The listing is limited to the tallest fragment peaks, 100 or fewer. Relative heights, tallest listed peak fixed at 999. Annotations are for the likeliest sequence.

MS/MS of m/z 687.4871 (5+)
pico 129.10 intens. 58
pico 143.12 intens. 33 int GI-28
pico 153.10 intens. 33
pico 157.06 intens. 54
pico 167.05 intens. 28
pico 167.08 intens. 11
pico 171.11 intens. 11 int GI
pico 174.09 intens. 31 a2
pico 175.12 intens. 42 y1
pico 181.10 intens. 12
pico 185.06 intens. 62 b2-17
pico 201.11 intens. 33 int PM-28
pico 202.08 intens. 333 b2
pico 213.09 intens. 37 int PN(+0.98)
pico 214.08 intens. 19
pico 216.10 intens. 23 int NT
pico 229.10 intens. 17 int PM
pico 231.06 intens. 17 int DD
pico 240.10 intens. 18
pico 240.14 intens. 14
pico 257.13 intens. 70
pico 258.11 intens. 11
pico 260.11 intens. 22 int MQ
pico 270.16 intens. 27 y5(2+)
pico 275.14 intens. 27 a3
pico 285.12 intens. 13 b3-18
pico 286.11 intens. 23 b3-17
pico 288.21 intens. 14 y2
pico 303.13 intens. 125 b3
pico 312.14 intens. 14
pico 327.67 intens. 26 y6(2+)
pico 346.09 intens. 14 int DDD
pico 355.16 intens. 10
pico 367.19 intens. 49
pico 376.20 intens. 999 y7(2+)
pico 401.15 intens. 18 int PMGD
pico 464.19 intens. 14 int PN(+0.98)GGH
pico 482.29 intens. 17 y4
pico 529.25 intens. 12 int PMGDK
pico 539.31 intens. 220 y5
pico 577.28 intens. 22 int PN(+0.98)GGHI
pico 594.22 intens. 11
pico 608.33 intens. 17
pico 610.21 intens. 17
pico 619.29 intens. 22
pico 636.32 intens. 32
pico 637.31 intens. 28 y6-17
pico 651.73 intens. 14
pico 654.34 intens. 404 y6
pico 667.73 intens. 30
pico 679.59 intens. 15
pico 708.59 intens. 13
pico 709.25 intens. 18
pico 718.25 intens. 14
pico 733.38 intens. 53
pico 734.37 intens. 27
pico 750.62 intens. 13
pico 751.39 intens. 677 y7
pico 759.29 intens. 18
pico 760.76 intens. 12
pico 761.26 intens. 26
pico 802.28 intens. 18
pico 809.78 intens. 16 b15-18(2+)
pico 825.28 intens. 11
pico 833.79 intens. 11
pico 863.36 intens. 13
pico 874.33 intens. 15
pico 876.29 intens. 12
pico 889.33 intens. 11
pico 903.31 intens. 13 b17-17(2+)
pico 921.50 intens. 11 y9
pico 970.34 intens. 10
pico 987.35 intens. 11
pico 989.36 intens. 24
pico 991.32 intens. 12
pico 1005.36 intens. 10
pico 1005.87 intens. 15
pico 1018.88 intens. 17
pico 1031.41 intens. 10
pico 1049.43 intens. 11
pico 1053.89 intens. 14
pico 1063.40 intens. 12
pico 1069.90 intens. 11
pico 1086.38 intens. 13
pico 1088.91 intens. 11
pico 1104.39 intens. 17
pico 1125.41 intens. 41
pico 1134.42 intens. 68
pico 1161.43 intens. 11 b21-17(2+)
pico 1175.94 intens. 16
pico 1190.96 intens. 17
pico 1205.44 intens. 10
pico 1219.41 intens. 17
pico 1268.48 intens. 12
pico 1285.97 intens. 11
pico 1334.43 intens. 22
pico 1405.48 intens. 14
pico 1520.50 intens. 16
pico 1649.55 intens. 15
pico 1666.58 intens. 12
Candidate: SNTPMGDKDDDDDDDADEKMQSSGIPN(+0.98)GGHIR 90%
PTMs: deamidation on N27
Molecular formula: C134H209N41O61S2
Calculated mass: 3432.3954 Da
Explained intensity: 72%
Backbone bonds with an ion: 9 of 31
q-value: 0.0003
Measured neutral mass: 3432.399 Da
Order not shown by the fragments: S1-N2, P4-S23, G24-I25, G29-H30

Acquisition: The enzyme used for digestion was trypsin. Spectra were acquired by HCD fragmentation; the instrument was Orbitrap Exploris 480.